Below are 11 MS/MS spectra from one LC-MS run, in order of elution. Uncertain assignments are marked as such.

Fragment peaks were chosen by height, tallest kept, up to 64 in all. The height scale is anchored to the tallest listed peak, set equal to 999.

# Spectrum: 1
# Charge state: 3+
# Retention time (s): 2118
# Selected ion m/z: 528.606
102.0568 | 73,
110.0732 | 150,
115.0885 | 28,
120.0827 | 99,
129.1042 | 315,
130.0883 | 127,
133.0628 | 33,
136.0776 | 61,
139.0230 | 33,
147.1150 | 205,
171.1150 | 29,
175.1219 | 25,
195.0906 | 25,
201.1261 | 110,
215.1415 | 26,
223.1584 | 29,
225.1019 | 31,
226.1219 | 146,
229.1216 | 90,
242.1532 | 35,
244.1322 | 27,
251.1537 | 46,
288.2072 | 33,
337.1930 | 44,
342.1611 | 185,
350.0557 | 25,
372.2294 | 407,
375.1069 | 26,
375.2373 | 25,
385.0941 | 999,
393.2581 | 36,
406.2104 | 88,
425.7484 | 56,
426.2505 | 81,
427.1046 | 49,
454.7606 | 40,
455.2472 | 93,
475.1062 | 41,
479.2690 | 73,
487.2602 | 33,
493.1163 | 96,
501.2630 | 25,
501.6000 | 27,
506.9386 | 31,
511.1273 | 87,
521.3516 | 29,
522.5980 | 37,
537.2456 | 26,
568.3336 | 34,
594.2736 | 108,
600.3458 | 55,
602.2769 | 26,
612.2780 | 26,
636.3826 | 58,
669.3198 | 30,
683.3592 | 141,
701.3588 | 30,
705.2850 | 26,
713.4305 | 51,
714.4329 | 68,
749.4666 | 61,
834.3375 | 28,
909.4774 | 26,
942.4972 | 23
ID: KM[Oxidation]EENGELDKFVK at M+1 (probable, 90%)
Theoretical neutral mass: 1581.7709 Da; Bonds covered: 6 of 12; Order not shown by the fragments: K1-E7
Peak annotations:
- y1, 147.1150
- y3, 393.2581
- y4, 521.3516
- y5, 636.3826
- y6, 749.4666
- y6^2+, 375.2373
- b7, 834.3375
- b11^2+, 669.3198
- y1-18, 129.1042
- y1-17, 130.0883
- prec-64^3+, 506.9386
- prec-17^3+, 522.5980
- E immonium, 102.0568
- F immonium, 120.0827

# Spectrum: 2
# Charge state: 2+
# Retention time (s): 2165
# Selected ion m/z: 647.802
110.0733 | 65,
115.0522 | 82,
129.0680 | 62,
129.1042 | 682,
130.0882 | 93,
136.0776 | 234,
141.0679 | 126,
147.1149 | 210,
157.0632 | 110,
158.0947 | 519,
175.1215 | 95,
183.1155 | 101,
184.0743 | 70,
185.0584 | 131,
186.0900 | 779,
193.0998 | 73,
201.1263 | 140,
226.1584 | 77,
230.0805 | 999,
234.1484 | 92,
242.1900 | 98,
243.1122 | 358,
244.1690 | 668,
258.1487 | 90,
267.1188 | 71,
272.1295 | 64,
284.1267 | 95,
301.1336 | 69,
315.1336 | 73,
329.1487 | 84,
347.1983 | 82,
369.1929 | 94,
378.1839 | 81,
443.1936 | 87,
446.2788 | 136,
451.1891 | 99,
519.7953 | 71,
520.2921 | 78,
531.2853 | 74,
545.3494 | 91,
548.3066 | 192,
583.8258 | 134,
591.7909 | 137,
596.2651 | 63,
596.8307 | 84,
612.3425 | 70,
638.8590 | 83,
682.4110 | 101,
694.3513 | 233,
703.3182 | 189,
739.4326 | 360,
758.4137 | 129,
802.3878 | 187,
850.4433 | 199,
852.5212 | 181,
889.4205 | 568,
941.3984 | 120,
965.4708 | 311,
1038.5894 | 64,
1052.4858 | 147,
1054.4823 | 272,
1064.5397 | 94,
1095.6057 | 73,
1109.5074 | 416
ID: NAGYSVD[Dehydrated]GAMAEK (favoured, 80%); or none of these (outside chance, 20%)
Peak annotations:
- y1, 147.1149
- y3, 347.1983
- y7, 703.3182
- y8, 802.3878
- y9, 889.4205
- y10, 1052.4858
- y11, 1109.5074
- b2, 186.0900
- b3, 243.1122
- y1-18, 129.1042
- y1-17, 130.0882
- y2-18, 258.1487
- a2, 158.0947
- SVD[Dehydrated] internal, 284.1267
- Y immonium, 136.0776

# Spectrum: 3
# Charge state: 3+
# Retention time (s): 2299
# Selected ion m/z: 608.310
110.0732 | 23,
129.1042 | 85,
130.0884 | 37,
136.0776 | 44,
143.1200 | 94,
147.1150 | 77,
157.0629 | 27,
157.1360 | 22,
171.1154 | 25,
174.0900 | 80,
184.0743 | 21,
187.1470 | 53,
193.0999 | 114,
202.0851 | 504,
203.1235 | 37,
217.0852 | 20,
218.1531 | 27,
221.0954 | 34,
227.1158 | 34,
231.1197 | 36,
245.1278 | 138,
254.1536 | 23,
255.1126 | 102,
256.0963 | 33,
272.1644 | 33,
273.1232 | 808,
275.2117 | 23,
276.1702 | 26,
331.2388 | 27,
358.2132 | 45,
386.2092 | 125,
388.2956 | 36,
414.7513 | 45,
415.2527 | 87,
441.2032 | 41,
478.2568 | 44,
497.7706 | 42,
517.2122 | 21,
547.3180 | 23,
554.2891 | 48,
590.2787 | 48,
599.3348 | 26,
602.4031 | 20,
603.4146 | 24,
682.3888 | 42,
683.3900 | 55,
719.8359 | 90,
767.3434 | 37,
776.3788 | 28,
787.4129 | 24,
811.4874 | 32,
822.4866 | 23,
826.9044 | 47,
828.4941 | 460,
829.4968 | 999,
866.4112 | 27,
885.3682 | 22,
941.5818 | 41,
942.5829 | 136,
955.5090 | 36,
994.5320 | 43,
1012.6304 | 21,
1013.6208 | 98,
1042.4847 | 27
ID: no confident match

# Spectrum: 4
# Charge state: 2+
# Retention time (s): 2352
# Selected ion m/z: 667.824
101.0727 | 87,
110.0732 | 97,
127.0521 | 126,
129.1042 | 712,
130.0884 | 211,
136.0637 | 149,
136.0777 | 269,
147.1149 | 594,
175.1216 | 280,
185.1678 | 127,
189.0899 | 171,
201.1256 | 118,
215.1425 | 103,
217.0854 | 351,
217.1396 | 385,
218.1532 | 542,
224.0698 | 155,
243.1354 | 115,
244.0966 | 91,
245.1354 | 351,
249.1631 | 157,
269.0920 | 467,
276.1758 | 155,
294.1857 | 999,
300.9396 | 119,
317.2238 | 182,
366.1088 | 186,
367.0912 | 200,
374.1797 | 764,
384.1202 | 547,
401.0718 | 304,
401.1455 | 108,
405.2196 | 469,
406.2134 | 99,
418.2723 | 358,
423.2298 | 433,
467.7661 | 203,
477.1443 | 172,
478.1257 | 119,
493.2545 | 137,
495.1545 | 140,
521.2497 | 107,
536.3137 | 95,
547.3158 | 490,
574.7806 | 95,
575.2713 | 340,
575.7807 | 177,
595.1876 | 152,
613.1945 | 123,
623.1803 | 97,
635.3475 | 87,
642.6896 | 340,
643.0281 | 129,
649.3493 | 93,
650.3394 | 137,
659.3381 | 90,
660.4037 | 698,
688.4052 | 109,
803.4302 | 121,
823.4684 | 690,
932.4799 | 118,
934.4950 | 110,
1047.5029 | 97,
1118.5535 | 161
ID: N[Ammonia-loss]GNDQYLETVAK (outside chance, 35%); or NGN[Ammonia-loss]DQYLETVAK (outside chance, 35%); or none of these (outside chance, 30%)
The site of the modification is ambiguous.
Peak annotations for the first candidate:
- y1, 147.1149
- y2, 218.1532
- y3, 317.2238
- y4, 418.2723
- y5, 547.3158
- y6, 660.4037
- y7, 823.4684
- b3, 269.0920
- b4, 384.1202
- y1-18, 129.1042
- y1-17, 130.0884
- y2-17, 201.1256
- y8-17, 934.4950
- b4-18, 366.1088
- b4-17, 367.0912
- b5-17, 495.1545
- a2, 127.0521
- QYL internal, 405.2196
- Q immonium, 101.0727
- Y immonium, 136.0777

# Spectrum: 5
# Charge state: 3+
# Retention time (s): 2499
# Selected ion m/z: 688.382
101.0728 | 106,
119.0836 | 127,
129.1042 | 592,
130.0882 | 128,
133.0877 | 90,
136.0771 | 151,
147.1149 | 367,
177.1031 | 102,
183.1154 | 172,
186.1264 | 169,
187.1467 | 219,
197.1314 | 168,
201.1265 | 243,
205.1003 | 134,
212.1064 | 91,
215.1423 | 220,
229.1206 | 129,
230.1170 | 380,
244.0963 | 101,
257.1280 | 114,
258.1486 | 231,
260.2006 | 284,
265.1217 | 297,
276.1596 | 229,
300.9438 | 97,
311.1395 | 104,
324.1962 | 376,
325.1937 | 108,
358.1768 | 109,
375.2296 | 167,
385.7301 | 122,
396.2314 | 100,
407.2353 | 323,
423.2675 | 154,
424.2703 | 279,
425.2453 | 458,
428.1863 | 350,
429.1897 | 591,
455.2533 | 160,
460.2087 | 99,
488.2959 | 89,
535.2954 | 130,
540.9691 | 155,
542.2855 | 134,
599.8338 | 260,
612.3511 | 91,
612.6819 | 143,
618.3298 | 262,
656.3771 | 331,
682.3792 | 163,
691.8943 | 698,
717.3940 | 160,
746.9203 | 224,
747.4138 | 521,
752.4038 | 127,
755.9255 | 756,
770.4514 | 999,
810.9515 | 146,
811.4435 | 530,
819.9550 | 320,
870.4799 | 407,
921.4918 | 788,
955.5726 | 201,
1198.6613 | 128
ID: EVLT[Dehydrated]QQALNEGKPANIVEK (outside chance, 35%); or E[Dehydrated]VLTQQALNEGKPANIVEK (outside chance, 30%); or none of these (outside chance, 35%)
The site of the modification is ambiguous.
Peak annotations for the first candidate:
- y1, 147.1149
- y2, 276.1596
- y3, 375.2296
- y7, 770.4514
- y7^2+, 385.7301
- y9, 955.5726
- y11, 1198.6613
- y11^2+, 599.8338
- y12^2+, 656.3771
- y13^2+, 691.8943
- y14^2+, 755.9255
- y15^2+, 819.9550
- y17^3+, 612.3511
- b2, 229.1206
- b4, 425.2453
- b7, 752.4038
- y1-18, 129.1042
- y1-17, 130.0882
- y2-18, 258.1486
- y14-18^2+, 746.9203
- y14-17^2+, 747.4138
- y15-18^2+, 810.9515
- y15-17^2+, 811.4435
- b3-18, 324.1962
- b4-18, 407.2353
- b5-18, 535.2954
- a2, 201.1265
- prec-18^3+, 682.3792
- GK internal, 186.1264
- LT[Dehydrated] internal, 197.1314
- T[Dehydrated]Q internal, 212.1064
- NE internal, 244.0963
- QQ internal, 257.1280
- LT[Dehydrated]Q internal, 325.1937
- PANI internal, 396.2314
- Q immonium, 101.0728
- y17^3+ iso1, 612.6819

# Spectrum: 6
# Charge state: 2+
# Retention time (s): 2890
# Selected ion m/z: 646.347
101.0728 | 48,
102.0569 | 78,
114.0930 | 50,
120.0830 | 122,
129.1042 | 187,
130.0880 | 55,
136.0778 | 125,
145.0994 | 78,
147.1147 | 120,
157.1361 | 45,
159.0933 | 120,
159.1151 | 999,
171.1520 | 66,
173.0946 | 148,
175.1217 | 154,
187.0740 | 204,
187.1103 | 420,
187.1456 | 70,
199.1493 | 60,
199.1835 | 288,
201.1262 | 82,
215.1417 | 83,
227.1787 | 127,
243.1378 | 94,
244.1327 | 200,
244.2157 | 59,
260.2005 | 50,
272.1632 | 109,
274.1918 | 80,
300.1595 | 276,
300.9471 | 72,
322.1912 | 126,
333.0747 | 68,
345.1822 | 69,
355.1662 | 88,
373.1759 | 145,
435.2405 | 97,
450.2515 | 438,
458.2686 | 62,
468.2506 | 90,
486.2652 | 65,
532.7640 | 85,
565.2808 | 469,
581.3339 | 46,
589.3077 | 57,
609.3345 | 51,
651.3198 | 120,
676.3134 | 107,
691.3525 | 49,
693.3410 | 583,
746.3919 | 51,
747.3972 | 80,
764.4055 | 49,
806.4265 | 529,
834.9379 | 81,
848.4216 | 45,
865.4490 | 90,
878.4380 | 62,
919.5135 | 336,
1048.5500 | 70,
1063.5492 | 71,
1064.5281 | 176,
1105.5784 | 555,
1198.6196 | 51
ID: SVGELLQN[Deamidated]QFR (secure, 98%)
Theoretical neutral mass: 1290.6568 Da; Bonds covered: 9 of 10; Order not shown by the fragments: S1-V2
Peak annotations:
- y1, 175.1217
- y2, 322.1912
- y3, 450.2515
- y4, 565.2808
- y5, 693.3410
- y6, 806.4265
- y7, 919.5135
- y8, 1048.5500
- y9, 1105.5784
- b2, 187.1103
- b3, 244.1327
- b4, 373.1759
- b5, 486.2652
- y5-17, 676.3134
- b4-18, 355.1662
- b5-18, 468.2506
- b6-18, 581.3339
- a2, 159.1151
- a4, 345.1822
- a5, 458.2686
- GE internal, 187.0740
- LL-28 internal, 199.1835
- EL-28 internal, 215.1417
- LL internal, 227.1787
- EL internal, 243.1378
- GEL internal, 300.1595
- Q immonium, 101.0728
- E immonium, 102.0569
- F immonium, 120.0830

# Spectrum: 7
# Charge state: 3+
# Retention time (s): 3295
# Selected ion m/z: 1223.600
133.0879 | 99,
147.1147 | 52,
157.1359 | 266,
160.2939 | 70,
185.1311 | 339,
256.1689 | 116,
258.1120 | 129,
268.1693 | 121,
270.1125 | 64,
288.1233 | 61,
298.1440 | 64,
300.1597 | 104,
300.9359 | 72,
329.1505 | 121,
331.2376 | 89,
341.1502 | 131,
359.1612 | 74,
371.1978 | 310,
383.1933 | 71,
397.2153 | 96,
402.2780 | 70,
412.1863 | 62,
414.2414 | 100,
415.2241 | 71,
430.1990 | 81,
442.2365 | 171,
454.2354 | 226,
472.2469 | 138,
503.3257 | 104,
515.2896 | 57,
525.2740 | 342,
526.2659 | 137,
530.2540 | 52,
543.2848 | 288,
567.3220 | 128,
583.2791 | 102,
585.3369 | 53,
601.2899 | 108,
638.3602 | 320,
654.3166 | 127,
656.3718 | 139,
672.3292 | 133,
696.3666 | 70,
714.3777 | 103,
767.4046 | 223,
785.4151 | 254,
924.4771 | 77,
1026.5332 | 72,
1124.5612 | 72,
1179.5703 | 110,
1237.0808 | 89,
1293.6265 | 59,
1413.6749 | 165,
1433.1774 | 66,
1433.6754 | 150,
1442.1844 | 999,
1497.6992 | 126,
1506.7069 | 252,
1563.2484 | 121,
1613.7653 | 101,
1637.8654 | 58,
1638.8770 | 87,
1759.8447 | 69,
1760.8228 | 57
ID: ALADATLEPEAIDYINAHGTSTPYNDEYETAAIK at M+1 (probable, 90%)
Theoretical neutral mass: 3666.7213 Da; Bonds covered: 17 of 33; Order not shown by the fragments: A1-L2, P9-A11, Y14-H18, G19-T22, P23-D26, E27-E29, A32-I33
Peak annotations:
- y1, 147.1147
- y3, 331.2376
- y4, 402.2780
- y5, 503.3257
- y8, 924.4771
- y12, 1413.6749
- y16, 1759.8447
- y21^2+, 1179.5703
- y22^2+, 1237.0808
- y23^2+, 1293.6265
- y26^2+, 1442.1844
- y27^2+, 1506.7069
- y28^2+, 1563.2484
- y29^2+, 1613.7653
- b2, 185.1311
- b3, 256.1689
- b4, 371.1978
- b5, 442.2365
- b6, 543.2848
- b7, 656.3718
- b8, 785.4151
- y8-17^2+, 454.2354
- y13-17, 1497.6992
- y26-18^2+, 1433.1774
- y26-17^2+, 1433.6754
- b6-18, 525.2740
- b7-18, 638.3602
- b8-18, 767.4046
- a2, 157.1359
- a5, 414.2414
- a6, 515.2896
- ADA internal, 258.1120
- DAT-18 internal, 270.1125
- DAT internal, 288.1233
- PEA internal, 298.1440
- LAD internal, 300.1597
- ADAT internal, 359.1612
- ATLE internal, 415.2241

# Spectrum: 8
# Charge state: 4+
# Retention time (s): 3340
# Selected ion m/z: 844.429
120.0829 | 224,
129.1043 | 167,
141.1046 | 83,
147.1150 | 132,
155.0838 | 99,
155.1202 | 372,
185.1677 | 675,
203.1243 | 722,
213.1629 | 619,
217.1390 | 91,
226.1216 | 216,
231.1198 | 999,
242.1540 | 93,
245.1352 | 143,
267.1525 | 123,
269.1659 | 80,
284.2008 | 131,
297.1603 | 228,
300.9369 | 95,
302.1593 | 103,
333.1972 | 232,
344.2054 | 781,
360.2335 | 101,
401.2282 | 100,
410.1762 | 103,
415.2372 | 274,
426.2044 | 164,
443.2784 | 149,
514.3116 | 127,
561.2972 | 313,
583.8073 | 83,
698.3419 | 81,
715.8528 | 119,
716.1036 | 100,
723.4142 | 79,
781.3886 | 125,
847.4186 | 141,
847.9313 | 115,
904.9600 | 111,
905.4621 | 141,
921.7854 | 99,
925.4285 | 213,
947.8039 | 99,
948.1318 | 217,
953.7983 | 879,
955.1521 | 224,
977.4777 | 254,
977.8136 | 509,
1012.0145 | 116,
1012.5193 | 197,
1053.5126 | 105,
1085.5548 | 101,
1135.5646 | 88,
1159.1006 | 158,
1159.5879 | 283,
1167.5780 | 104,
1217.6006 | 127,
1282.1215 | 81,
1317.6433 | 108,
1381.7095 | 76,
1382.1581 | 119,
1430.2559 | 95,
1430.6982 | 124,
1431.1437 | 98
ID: VMLVAPGAAETELLQHTTDNDIKEGYNEWK at M+2 (probable, 90%)
Theoretical neutral mass: 3371.6344 Da; Bonds covered: 13 of 29; Order not shown by the fragments: V1-M2, P6-A8, T11-Q15, H16-D19, N20-D21, K23-E28
Peak annotations:
- y1, 147.1150
- y2, 333.1972
- y8, 1053.5126
- y9^2+, 583.8073
- y11^2+, 698.3419
- y15^2+, 925.4285
- y20^2+, 1217.6006
- y21^2+, 1282.1215
- y22^2+, 1317.6433
- y25^3+, 953.7983
- y26^3+, 977.4777
- b2, 231.1198
- b3, 344.2054
- b4, 443.2784
- b5, 514.3116
- y1-18, 129.1043
- a2, 203.1243
- APG internal, 226.1216
- LVA internal, 284.2008
- APGA internal, 297.1603
- PGAAE internal, 426.2044
- y26^3+ iso1, 977.8136

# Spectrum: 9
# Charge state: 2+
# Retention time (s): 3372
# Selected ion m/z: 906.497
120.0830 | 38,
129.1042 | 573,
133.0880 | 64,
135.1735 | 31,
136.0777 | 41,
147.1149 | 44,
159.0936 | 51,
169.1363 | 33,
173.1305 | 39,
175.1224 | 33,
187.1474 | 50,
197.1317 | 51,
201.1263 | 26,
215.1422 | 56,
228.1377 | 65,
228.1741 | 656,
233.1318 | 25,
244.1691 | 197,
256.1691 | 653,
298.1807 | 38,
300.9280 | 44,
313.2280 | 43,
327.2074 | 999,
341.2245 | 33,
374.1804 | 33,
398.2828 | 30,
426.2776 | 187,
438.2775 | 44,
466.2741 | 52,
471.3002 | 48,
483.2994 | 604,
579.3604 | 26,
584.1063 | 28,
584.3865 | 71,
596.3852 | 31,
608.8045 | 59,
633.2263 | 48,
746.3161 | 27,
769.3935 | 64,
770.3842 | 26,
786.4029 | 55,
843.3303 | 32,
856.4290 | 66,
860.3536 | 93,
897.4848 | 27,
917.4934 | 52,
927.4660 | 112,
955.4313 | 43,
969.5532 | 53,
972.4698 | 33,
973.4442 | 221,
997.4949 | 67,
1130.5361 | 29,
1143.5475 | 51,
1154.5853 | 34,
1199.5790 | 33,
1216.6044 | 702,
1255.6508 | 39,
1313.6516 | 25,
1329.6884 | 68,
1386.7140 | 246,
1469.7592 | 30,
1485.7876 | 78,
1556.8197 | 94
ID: [Carbamidomethyl]-VVAVGLPSDSMDLNIPK (favoured, 70%); or none of these (outside chance, 30%)
Peak annotations:
- y1, 147.1149
- y2, 244.1691
- y4, 471.3002
- y5, 584.3865
- y8, 917.4934
- y11, 1216.6044
- y11^2+, 608.8045
- y12, 1329.6884
- y13, 1386.7140
- y14, 1485.7876
- y15, 1556.8197
- b2, 256.1691
- b3, 327.2074
- b4, 426.2776
- b5, 483.2994
- b6, 596.3852
- y11-17, 1199.5790
- a1, 129.1042
- a2, 228.1741
- a4, 398.2828
- prec-18^2+, 897.4848
- LN internal, 228.1377
- LPS internal, 298.1807
- LNI internal, 341.2245
- LNIP internal, 438.2775
- PSDSMD internal, 633.2263

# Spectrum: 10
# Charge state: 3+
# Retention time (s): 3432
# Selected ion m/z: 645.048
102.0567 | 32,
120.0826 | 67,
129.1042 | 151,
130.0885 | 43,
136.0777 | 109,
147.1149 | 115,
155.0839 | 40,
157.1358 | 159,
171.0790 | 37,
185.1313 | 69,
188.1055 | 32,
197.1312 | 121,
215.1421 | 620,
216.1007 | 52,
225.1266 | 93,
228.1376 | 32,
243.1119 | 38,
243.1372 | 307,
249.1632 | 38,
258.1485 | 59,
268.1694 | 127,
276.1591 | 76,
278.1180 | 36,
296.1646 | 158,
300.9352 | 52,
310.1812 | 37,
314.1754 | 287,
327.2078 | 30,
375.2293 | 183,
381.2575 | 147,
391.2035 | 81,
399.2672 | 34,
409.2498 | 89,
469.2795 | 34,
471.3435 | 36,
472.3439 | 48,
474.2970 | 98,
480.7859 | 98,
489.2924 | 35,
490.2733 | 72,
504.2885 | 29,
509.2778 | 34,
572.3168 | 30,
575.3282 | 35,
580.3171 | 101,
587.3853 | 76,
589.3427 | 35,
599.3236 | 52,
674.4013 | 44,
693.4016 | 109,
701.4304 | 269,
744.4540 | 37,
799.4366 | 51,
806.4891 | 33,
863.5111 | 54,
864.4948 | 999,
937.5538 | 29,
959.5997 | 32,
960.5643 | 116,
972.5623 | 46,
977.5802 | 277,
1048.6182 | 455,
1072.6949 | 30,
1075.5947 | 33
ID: LKFLNQIDPGLLAQAYK at M+1 (probable, 90%)
Theoretical neutral mass: 1931.0880 Da; Bonds covered: 10 of 16; Order not shown by the fragments: L1-Q6, Q14-A15
Peak annotations:
- y1, 147.1149
- y2, 310.1812
- y4, 509.2778
- y5, 580.3171
- y6, 693.4016
- y7, 806.4891
- y8, 863.5111
- y9, 960.5643
- y9^2+, 480.7859
- y10, 1075.5947
- b6, 744.4540
- b8, 972.5623
- y1-18, 129.1042
- y1-17, 130.0885
- F immonium, 120.0826
- Y immonium, 136.0777

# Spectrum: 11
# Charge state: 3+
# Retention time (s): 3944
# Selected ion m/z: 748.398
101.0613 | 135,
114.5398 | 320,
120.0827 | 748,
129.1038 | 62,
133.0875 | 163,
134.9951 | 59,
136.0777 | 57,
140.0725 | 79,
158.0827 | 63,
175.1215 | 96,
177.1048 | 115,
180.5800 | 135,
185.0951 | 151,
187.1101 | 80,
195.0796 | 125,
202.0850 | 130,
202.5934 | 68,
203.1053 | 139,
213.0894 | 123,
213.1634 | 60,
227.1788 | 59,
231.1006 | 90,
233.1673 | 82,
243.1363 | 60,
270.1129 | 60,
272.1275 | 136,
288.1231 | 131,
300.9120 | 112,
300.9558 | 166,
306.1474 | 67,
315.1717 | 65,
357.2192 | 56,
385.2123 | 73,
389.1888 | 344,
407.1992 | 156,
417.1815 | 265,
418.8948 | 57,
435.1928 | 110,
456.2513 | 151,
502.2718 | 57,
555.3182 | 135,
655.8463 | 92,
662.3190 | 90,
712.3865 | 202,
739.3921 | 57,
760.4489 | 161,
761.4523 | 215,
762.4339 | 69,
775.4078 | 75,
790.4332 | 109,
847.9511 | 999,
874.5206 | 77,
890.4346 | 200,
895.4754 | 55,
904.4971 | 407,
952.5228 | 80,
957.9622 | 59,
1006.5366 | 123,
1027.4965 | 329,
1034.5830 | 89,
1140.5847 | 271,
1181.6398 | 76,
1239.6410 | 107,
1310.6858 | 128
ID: ETGFIN[Deamidated]GVIAVLHDITEQER at M+1 (probable, 90%)
Theoretical neutral mass: 2241.1277 Da; Bonds covered: 14 of 19; Order not shown by the fragments: E1-T2, G7-V8, T16-E19
Peak annotations:
- y1, 175.1215
- y5, 662.3190
- y6, 775.4078
- y7, 890.4346
- y8, 1027.4965
- y9, 1140.5847
- y10, 1239.6410
- y11, 1310.6858
- y11^2+, 655.8463
- y12^2+, 712.3865
- y14^2+, 790.4332
- y15^2+, 847.9511
- y16^2+, 904.4971
- y18^2+, 1006.5366
- b2, 231.1006
- b3, 288.1231
- b4, 435.1928
- b2-18, 213.0894
- b3-18, 270.1129
- b4-18, 417.1815
- a2, 203.1053
- a4, 407.1992
- VI internal, 213.1634
- N[Deamidated]GV internal, 272.1275
- TGF internal, 306.1474
- IN[Deamidated]GV internal, 385.2123
- F immonium, 120.0827

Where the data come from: Sample details: material: bacterial cells; medium: meat simulation medium; time: exponential growth phase. Peptides were produced with trypsin as the protease. Fragmentation was carried out by HCD, with Q Exactive HF-X as the instrument.